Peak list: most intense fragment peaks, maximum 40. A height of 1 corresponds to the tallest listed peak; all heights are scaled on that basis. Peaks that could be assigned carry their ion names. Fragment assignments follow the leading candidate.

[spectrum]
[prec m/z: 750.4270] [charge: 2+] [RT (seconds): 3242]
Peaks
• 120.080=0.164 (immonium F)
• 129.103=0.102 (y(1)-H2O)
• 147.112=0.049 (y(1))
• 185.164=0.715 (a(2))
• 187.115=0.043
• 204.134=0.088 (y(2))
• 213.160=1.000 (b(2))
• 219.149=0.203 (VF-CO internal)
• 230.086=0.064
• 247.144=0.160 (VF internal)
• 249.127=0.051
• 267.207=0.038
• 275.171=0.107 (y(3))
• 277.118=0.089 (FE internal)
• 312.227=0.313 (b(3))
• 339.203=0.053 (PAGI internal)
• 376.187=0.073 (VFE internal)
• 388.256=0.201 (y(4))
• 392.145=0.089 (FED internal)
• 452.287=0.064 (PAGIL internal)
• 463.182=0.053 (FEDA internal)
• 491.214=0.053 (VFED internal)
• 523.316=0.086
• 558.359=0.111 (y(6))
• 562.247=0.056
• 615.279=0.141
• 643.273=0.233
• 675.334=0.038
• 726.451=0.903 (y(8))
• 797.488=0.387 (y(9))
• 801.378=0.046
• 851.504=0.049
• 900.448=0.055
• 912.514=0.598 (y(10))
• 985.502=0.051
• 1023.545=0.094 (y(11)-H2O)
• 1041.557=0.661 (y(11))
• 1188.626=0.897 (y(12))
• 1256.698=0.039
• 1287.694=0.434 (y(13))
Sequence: VIVFEDAPAGILAGK
Assignment confidence: 99%
Competing matches: none found
Mods: none
Formula: C70H114N16O20
Explained intensity: 89%
Precursor neutral mass: 1498.839 Da
Residues whose order the peaks leave open: V1-I2, P8-A9, G10-I11

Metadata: Protease for the digest: trypsin.